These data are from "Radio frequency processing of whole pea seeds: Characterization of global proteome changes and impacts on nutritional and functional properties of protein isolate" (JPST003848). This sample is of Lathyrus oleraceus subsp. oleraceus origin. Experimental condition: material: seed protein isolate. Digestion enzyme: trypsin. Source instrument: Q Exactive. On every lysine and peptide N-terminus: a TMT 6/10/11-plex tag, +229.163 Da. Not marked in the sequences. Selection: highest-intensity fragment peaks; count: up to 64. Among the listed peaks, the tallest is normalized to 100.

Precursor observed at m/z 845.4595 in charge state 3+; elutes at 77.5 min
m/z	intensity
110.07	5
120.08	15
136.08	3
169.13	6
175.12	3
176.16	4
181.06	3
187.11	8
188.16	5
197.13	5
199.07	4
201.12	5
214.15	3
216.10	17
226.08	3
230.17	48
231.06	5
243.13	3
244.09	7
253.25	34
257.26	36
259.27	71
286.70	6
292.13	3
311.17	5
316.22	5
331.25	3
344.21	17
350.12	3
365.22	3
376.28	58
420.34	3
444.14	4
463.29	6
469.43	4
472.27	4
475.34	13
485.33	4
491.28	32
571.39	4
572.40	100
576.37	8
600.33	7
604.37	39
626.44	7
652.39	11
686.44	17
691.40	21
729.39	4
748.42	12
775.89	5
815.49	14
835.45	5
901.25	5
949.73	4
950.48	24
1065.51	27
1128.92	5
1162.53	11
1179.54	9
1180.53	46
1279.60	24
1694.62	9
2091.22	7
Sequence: NFLSGSDDNVISQIENPVK
P(correct): 99%
Molecular formula: C105[13C]8H182N26[15N]2O37 | Matched intensity: 61% | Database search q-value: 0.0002
Peak assignments:
376.28 y1
475.34 y2
572.40 y3
286.70 y3++
686.44 y4
815.49 y5
344.21 b1
491.28 b2
604.37 b3
691.40 b4
748.42 b5
835.45 b6
950.48 b7
1065.51 b8
1179.54 b9
1162.53 b9-NH3
316.22 a1
463.29 a2
576.37 a3
169.13 internal-PV-CO
197.13 internal-PV
201.12 internal-LS
216.10 internal-SQ
226.08 internal-EN-H2O
231.06 internal-DD
243.13 internal-IE
244.09 internal-EN
311.17 internal-NPV
120.08 imm F
230.17 whole tag